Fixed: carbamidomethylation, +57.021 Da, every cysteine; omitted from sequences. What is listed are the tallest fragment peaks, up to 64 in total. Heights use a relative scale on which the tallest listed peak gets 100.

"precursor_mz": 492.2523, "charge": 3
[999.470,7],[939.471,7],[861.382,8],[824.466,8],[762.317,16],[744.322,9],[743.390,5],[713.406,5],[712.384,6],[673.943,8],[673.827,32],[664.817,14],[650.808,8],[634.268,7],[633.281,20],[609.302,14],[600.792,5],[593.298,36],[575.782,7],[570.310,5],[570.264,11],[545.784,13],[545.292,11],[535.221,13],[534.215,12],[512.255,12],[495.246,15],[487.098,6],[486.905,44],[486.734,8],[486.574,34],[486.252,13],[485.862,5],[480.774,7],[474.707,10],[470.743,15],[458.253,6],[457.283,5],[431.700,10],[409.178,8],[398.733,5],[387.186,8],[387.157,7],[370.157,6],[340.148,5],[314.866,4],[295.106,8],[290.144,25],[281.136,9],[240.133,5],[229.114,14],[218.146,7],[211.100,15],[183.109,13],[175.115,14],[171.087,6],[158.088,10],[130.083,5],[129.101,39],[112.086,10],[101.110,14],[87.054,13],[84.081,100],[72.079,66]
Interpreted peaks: y1 +R (175.115); y2 +D (290.144); y4 +ED (534.215); y5 +V (633.281); y6 +E (762.317); y7 +V (861.382); y8^2 +K (495.246); y10^2 +EV (609.302); y11^2 +E (673.827); b3 +KEE (387.186); b4 +V (486.252); b6 +KV (713.406); b10^2 (593.298); b11^2 +D (650.808); y3-H2O (387.157); y6-H2O (744.322); y8-NH3^2 (486.734); y10-NH3^2 (600.792); y11-H2O^2 (664.817); b2-H2O (240.133); b3-NH3 (370.157); precursor-NH3^3 (486.574); Imm-V (72.079); Imm-K-NH3 (84.081); Imm-R-NH3 (112.086); precursor-NH3^3 iso1 (486.905)
Possible peptides: {"KEEVKVEVEDDR": "very high, 99%"}
PTMs: none | Precursor error: +2.7 ppm | Explained intensity: 60% | Bond coverage: 10 of 11 | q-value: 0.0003 | Stretches of unproven order: E9-D10

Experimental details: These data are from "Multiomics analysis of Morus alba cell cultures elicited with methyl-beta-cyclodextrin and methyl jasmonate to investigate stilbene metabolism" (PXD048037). The analysed material came from Morus alba. The sample: material: suspension culture cells; extract: total protein, phenol extraction, tryptic digest. Proteins were proteolysed with trypsin. Mass spectrometer 6550 iFunnel Q-TOF LC/MS, fragmentation CID.